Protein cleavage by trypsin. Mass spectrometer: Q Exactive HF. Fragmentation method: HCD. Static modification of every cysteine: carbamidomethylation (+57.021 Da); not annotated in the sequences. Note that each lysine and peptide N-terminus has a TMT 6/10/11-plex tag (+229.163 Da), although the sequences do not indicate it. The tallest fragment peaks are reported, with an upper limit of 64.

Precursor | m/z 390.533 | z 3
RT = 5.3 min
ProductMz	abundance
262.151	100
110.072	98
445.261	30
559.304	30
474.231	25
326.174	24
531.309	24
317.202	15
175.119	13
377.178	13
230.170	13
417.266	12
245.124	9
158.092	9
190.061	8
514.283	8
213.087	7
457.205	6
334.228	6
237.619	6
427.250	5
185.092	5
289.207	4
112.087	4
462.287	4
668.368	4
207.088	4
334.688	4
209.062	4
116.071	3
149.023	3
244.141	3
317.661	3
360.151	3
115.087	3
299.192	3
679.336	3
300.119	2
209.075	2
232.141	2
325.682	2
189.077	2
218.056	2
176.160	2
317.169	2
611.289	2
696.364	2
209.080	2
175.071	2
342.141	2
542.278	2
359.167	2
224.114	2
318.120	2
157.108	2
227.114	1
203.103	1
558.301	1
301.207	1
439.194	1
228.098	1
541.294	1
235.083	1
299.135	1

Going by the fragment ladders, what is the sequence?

The neutral mass calculated from the precursor m/z 390.533 and charge 3+ is 1168.577 Da.

The y ions, taken from the C-terminus, build up from water plus a proton (19.018):
y1 175.119: +156.101 = R
y2 262.151: +87.032 = S
y3 377.178: +115.027 = D
y4 474.231: +97.053 = P
y5 611.289: +137.058 = H
Intact peptide (MH+) less the final y ion: 558.30 = a gap (residues unknown)

b series, N-terminal residue first, counted from a proton (1.007):
b1 317.202: +316.195 = S with the terminal +229.16
b2 445.261: +128.059 = Q
b3 559.304: +114.043 = N
b4 696.364: +137.060 = H

The match is SQNHPDSR (calculated mass 1168.579 Da).

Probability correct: 99%
What each peak is: imm H (110.07), imm R-NH3 (112.09), y1-H2O (157.11), y1-NH3 (158.09), y1 (175.12), PD-CO internal (185.09), PD internal (213.09), intact tag (230.17), y4^2 (237.62), y2-H2O (244.14), y2-NH3 (245.12), y2 (262.15), a1 (289.21), PDS internal (300.12), b1 (317.20), y3-H2O (359.17), y3-NH3 (360.15), y3 (377.18), a2 (417.27), b2-H2O (427.25), b2 (445.26), y4-NH3 (457.21), y4 (474.23), a3 (531.31), b3-H2O (541.29), b3-NH3 (542.28), b3 (559.30), y5 (611.29), a4 (668.37), b4-NH3 (679.34), b4 (696.36)